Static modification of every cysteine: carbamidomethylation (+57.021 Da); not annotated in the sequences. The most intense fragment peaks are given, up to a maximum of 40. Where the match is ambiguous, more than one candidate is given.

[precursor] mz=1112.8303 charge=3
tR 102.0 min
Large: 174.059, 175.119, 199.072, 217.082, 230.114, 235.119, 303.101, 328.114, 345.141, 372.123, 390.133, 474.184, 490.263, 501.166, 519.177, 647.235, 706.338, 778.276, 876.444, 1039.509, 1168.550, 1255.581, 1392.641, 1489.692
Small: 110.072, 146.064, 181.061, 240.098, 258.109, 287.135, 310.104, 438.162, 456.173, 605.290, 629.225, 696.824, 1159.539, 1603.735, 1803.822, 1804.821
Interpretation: (+42.01)-MESEQMLEGQTQVAENPHSEYGLTDSVER (very high, 99%)
Error: +4.0 ppm
Explained intensity: 93%
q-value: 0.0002
Species: Mus musculus
Stretches of unproven order: L7-V13, A14-E15, G22-L23, S26-E28
Marked peaks:
501.17  b4-18
490.26  y4
1255.58  y11
1489.69  y13
778.28  b6
519.18  b4
372.12  b3-18
303.10  b2
199.07  int(ES-18)
876.44  y8
174.06  b1
647.24  b5
1039.51  y9
345.14  int(SEQ)
390.13  b3
217.08  int(ES)
235.12  int(PH)
474.18  int(ESEQ)
706.34  y6
1168.55  y10
175.12  y1
1392.64  y12
230.11  int(QT)
1804.82  y16+i
1603.74  y14
146.06  a1
240.10  int(EQ-18)
1803.82  y16
110.07  imm. H
629.23  b5-18
287.14  y2-17
696.82  y12^2
605.29  y5
258.11  int(EQ)

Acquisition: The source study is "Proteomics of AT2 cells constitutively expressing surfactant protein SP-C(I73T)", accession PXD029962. Sample source (organism): Mus musculus. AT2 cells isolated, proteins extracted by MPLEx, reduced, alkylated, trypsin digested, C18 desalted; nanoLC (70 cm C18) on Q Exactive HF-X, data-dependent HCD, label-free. Sample conditions: strain: C57BL/6J; material: isolated lung alveolar type 2 cells; genotype: Sftpc I73T knock-in with Emc3 deletion in AT2 cells (I73T/CreERT;Emc3 flox/flox). The digestion used trypsin. Peptides were fragmented with HCD.